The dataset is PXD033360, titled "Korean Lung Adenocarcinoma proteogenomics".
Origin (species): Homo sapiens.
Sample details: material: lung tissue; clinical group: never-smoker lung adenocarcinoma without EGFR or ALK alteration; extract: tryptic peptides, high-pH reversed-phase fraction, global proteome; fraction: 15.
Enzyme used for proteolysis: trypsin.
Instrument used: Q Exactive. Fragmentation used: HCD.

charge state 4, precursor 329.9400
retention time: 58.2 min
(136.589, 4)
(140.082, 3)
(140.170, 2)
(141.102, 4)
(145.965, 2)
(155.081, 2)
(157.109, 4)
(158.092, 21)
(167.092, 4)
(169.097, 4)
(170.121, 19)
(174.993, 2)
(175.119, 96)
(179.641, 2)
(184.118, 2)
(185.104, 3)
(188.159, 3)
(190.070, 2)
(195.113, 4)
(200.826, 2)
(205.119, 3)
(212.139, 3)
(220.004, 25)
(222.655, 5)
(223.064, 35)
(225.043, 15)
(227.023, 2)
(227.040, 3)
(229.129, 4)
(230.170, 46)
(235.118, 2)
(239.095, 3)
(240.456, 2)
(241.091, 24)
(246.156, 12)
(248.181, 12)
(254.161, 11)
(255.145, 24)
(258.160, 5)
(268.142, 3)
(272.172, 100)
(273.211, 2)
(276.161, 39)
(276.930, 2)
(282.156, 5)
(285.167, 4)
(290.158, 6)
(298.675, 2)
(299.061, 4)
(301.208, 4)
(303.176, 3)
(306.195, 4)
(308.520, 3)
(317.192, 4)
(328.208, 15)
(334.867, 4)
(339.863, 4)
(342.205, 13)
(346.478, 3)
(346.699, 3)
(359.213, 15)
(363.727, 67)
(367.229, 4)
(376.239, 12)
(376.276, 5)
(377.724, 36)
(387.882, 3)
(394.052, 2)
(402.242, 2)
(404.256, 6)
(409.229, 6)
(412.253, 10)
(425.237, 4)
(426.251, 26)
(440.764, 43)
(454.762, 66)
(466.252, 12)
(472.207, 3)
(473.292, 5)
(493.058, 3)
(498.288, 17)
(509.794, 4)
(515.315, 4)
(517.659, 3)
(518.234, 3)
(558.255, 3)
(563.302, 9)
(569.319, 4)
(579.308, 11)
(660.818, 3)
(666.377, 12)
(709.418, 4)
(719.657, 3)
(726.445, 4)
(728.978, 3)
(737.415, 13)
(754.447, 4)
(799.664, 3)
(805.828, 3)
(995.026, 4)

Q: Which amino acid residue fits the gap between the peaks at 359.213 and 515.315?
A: It works out to 156.102, which fits arginine (R) (residue mass 156.101).

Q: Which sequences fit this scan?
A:
1. [TMT6plex]-ERPAAPGHPR	confident

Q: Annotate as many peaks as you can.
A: 136.589 y2(2+), 141.102 internal-PA-CO, 155.081 internal-PG, 157.109 y1-H2O, 158.092 y1-NH3, 169.097 internal-PA, 175.119 y1, 205.119 y3(2+), 230.170 cleaved tag, 235.118 internal-HP, 254.161 y2-H2O, 255.145 y2-NH3, 258.160 b2(2+), 272.172 y2, 282.156 y5(2+), 342.205 b4(2+), 359.213 b1, 377.724 b5(2+), 409.229 y3, 426.251 b6(2+), 454.762 b7(2+), 466.252 y4, 498.288 b2-NH3, 515.315 b2, 563.302 y5, 666.377 b4-NH3, 726.445 a5, 737.415 b5-NH3, 754.447 b5

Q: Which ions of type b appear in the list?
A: b1, b2, b4, b5, b6 and b7.

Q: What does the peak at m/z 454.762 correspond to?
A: The signal at m/z 454.762 is annotated b7(2+): the first 7 residues (ERPAAPG), charge 2+.

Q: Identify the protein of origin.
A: Ubiquitin domain-containing protein 1 (UBTD1, Q9HAC8), residues 11 to 20.

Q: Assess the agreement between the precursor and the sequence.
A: Calculated m/z: 329.9401; error: -0.2 ppm.